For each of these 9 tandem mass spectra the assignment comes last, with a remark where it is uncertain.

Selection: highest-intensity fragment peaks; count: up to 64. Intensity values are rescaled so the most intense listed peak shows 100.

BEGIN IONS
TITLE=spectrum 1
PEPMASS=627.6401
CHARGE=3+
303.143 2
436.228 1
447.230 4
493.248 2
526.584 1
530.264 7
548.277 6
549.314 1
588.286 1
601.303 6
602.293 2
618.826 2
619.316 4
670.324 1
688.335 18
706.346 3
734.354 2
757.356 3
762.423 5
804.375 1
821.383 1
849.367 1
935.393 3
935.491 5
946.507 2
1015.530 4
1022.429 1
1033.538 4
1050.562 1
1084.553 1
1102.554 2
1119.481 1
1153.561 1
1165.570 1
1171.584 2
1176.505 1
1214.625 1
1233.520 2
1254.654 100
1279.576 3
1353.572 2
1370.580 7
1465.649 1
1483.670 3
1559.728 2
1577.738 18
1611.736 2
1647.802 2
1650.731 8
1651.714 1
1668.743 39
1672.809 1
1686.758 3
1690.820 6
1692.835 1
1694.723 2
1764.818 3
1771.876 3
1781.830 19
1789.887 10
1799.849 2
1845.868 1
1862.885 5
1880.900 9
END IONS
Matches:
- VLGQLHGGPSSC[Carbamidomethyl]S[Dehydrated]ATGTNR	80%
- VLGQLHGGPSS[Dehydrated]C[Carbamidomethyl]SATGTNR	5%
- something else	15%
Peak labels for the leading candidate: [(436.23, "int(GQLH)"), (447.23, "y4"), (530.26, "y5-H2O"), (548.28, "y5"), (588.29, "b12-H2O(2+)"), (601.30, "y6-H2O"), (602.29, "y6-NH3"), (619.32, "y6"), (670.32, "y7-H2O"), (688.34, "y7"), (762.42, "b8"), (935.39, "y9"), (946.51, "b10"), (1015.53, "b11-H2O"), (1022.43, "y10"), (1033.54, "b11"), (1119.48, "y11"), (1176.51, "y12"), (1233.52, "y13"), (1370.58, "y14"), (1465.65, "y15-H2O"), (1483.67, "y15"), (1611.74, "y16"), (1650.73, "y17-H2O"), (1651.71, "y17-NH3"), (1668.74, "y17"), (1781.83, "y18"), (1880.90, "precursor")]

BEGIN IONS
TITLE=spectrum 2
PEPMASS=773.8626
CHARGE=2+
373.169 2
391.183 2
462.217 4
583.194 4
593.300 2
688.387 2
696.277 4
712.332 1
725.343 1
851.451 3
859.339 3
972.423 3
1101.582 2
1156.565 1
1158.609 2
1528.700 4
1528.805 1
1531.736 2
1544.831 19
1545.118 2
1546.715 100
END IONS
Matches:
- C[Pyro-carbamidomethyl]SASGHLYILAEDK	70%
- something else	30%
Peak labels: [(373.17, "y3-H2O"), (391.18, "y3"), (462.22, "y4"), (583.19, "b6"), (688.39, "y6"), (696.28, "b7"), (851.45, "y7"), (859.34, "b8"), (972.42, "b9"), (1101.58, "y9"), (1158.61, "y10"), (1546.72, "precursor")]

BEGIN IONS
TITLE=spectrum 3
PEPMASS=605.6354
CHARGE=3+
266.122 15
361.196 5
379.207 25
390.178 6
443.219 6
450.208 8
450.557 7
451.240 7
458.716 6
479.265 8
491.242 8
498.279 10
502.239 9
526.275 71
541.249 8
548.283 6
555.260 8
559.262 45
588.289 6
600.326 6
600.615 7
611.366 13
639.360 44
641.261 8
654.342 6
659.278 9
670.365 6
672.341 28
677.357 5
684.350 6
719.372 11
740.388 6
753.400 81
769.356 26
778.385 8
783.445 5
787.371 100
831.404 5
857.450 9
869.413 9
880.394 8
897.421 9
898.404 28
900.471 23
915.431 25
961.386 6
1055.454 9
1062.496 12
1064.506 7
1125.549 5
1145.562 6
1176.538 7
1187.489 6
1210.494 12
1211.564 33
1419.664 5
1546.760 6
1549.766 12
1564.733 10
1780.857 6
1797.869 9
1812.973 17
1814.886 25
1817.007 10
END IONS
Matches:
- HQLFINFQDLGW[Dioxidation]HK	85%
- something else	15%
Peak labels: [(266.12, "b2"), (361.20, "b3-H2O"), (379.21, "b3"), (390.18, "int(NFQ)"), (498.28, "a4"), (502.24, "y3"), (526.28, "b4"), (541.25, "y4-H2O"), (559.26, "y4"), (611.37, "a5"), (639.36, "b5"), (672.34, "y5"), (753.40, "b6"), (769.36, "y6-H2O"), (787.37, "y6"), (897.42, "y7-H2O"), (898.40, "y7-NH3"), (900.47, "b7"), (915.43, "y7"), (1062.50, "y8"), (1125.55, "b9-H2O"), (1176.54, "y9"), (1419.66, "y11-NH3"), (1549.77, "y12"), (1814.89, "precursor")]

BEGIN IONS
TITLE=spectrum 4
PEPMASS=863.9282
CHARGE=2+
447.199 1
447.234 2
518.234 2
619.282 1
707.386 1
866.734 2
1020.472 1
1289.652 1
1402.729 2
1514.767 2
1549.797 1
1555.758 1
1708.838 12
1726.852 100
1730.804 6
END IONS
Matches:
- [Glu->pyro-Glu]-ETPHATSNSIFINWK	40%
- something else	60%
Peak labels: [(447.20, "b4"), (447.23, "y3"), (518.23, "b5"), (619.28, "b6"), (707.39, "y5"), (1020.47, "b10"), (1514.77, "y13"), (1726.85, "precursor")]

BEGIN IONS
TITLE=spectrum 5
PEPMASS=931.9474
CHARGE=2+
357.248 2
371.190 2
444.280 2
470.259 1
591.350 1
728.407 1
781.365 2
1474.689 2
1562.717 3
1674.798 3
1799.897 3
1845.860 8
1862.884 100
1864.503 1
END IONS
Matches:
- TSISVNNC[Carbamidomethyl]VC[Carbamidomethyl]HFSPLK	90%
Peak labels: [(357.25, "y3"), (371.19, "b4-H2O"), (444.28, "y4"), (470.26, "b5-H2O"), (591.35, "y5"), (728.41, "y6"), (781.37, "y13(2+)"), (1474.69, "y12"), (1674.80, "y14"), (1862.88, "precursor")]

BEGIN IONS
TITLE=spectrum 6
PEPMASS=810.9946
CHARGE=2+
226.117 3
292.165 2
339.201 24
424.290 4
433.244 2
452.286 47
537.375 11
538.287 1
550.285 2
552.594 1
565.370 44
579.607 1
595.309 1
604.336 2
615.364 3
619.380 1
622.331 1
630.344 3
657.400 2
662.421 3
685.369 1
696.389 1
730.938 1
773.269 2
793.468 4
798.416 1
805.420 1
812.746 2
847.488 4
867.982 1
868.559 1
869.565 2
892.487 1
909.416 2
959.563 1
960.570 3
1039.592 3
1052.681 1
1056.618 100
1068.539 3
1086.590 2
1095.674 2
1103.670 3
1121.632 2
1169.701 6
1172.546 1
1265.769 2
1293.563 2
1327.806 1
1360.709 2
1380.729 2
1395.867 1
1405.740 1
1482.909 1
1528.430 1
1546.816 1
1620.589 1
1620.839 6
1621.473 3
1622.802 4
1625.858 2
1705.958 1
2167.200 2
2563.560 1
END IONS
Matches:
- PQILIPPLFNLLSR	90%
Peak labels: [(226.12, "b2"), (339.20, "b3"), (424.29, "a4"), (452.29, "b4"), (537.38, "a5"), (565.37, "b5"), (662.42, "b6"), (959.56, "y8"), (1039.59, "y9-NH3"), (1056.62, "y9"), (1169.70, "y10"), (1265.77, "y11-NH3"), (1395.87, "y12")]

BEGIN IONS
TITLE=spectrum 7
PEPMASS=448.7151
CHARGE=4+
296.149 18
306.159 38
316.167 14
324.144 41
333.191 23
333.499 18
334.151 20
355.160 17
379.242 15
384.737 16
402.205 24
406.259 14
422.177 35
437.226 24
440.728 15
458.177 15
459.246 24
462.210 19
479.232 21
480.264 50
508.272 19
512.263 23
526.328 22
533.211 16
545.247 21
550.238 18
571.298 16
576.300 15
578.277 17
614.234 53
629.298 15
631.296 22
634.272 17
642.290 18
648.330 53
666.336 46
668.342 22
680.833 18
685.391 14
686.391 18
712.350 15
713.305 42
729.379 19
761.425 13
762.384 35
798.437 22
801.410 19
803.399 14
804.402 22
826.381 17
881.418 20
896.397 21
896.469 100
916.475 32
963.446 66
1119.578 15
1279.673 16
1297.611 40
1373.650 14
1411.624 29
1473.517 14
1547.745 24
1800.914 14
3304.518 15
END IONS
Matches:
- YSM[Oxidation]NHQVIHWFWK	90%
Peak labels: [(316.17, "y2-NH3"), (333.19, "y2"), (402.21, "y5(2+)"), (480.26, "y3"), (508.27, "y7(2+)"), (648.33, "y4-H2O"), (666.34, "y4"), (803.40, "y5"), (916.48, "y6")]

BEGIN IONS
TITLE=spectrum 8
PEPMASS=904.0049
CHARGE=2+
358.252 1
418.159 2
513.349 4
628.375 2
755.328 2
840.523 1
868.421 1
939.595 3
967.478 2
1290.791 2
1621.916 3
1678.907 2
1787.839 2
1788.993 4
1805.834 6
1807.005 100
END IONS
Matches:
- VSGGTDTHLVLVDLRPK	90%
Peak labels: [(513.35, "y4"), (628.38, "y5"), (755.33, "b8"), (840.52, "y7"), (868.42, "b9"), (939.60, "y8"), (967.48, "b10"), (1290.79, "y11"), (1807.01, "precursor")]

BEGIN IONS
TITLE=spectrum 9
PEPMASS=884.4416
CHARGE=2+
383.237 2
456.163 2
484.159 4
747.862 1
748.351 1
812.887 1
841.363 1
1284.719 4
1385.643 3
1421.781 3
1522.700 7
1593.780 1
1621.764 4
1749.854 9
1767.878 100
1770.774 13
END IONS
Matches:
- C[Carbamidomethyl]ADHPFLFFIHHVK	90%
Peak labels: [(383.24, "y3"), (456.16, "a4"), (484.16, "b4"), (841.36, "b7"), (1284.72, "y10"), (1385.64, "b11"), (1421.78, "y11"), (1522.70, "b12"), (1593.78, "a13"), (1621.76, "b13"), (1767.88, "precursor")]

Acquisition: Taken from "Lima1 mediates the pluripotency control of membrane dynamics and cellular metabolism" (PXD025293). Derived from Mus musculus. Enzyme: trypsin. The peptides were measured on timsTOF Pro. Fragment peaks have been charge-reduced to 1+ wherever their charge could be determined.